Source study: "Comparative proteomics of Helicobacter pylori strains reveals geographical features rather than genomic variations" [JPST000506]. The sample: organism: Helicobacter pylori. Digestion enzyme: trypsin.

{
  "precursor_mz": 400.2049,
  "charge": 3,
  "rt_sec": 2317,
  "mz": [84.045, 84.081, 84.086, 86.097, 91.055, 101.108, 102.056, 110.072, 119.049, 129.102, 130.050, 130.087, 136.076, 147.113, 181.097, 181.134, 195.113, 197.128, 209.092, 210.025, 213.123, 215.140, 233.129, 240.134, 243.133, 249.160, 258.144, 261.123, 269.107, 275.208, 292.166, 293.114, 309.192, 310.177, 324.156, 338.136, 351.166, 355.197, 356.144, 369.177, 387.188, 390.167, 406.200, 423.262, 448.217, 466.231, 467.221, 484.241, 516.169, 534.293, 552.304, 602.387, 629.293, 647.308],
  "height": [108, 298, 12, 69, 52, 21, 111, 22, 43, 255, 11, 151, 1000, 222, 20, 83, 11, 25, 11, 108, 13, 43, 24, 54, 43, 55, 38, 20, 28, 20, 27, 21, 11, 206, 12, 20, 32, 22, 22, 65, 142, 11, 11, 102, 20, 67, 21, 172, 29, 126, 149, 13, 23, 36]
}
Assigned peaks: y1 147.113, y2 310.177, y3 423.262, y4 552.304, b2 258.144, b3 387.188, b4 484.241, b5 647.308, b5^2 324.156, y1-H2O 129.102, y1-NH3 130.087, y2-H2O 292.166, y4-H2O 534.293, b2-H2O 240.134, b3-H2O 369.177, b4-H2O 466.231, b5-H2O 629.293, a1 101.108, int(EL-CO) 215.140, int(PY-CO) 233.129, int(EL) 243.133, int(PY) 261.123, int(YE) 293.114, int(EEP-H2O) 338.136, int(EEP) 356.144, int(EPY) 390.167, int(YEL) 406.200, immonium E-H2O 84.045, immonium K-NH3 84.081, immonium L/I 86.097, immonium E 102.056, immonium Y 136.076
Proposed peptide: KEEPYELYK
Match probability: 0.99
Modifications: none | Elemental formula: C56H83N11O18 | Theoretical neutral mass: 1197.5918 Da | Error: +0.9 ppm | Share of listed intensity explained: 85% | Protein match: NADH-quinone oxidoreductase subunit D (nuoD, O25853) | Organism: Helicobacter pylori | Precursor neutral mass: 1197.593 Da | Residues whose order the peaks leave open: K1-E2